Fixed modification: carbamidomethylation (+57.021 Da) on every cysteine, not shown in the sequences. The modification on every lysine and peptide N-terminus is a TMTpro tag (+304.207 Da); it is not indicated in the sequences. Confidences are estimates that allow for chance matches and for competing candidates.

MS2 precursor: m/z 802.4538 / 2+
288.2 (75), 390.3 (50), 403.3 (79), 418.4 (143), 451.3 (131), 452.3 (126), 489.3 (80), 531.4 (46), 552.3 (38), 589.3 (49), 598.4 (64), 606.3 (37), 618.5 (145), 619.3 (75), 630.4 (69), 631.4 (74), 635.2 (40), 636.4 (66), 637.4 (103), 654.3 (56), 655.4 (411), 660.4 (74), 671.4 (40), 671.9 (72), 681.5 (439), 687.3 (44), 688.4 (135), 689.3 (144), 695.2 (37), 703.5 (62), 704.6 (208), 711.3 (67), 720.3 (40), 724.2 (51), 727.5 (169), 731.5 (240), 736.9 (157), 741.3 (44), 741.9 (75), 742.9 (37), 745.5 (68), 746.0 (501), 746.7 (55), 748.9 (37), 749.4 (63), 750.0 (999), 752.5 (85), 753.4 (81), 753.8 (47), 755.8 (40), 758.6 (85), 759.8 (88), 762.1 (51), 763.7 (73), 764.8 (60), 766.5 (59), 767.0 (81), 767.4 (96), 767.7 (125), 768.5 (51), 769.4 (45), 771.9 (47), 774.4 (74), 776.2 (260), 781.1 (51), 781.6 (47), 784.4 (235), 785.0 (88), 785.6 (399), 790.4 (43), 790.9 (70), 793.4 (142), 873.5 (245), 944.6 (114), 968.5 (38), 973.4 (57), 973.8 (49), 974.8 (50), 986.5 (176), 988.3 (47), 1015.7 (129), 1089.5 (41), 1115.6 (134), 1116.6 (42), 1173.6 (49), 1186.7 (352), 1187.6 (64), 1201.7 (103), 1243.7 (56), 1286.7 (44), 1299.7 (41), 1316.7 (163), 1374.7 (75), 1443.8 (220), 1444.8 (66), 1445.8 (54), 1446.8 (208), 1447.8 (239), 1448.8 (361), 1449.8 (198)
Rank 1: LAELAAAAGEDRL (confidence 99%)
Mods: only the fixed ones
Molecular formula: C63[13C]7H119N17[15N]2O23
Share of listed intensity explained: 25%
Bonds covered: 9 of 12
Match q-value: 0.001
Measured neutral mass: 1602.893 Da
Identified fragments:
288.2,y2
390.3,a1
403.3,y3
418.4,b1
489.3,b2
589.3,y5
618.5,b3
619.3,b3 isotope
660.4,y6
703.5,a4
731.5,b4 or y7
736.9,b12^2+
793.4,parent-H2O^2+
873.5,y9
944.6,b7
968.5,y10-H2O
986.5,y10
1015.7,b8
1115.6,y11
1116.6,y11 isotope
1186.7,y12
1187.6,y12 isotope
1201.7,b10
1316.7,b11

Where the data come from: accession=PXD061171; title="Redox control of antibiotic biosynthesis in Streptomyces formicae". Sample source (organism): Streptomyces formicae. Experimental condition: material: whole-cell biomass; medium: SFM agar; time: 5 days growth. Digestion of the proteins employed trypsin. Spectra were recorded on Orbitrap Eclipse using CID fragmentation. Low-resolution MS/MS; allow 0.5 m/z on fragment masses.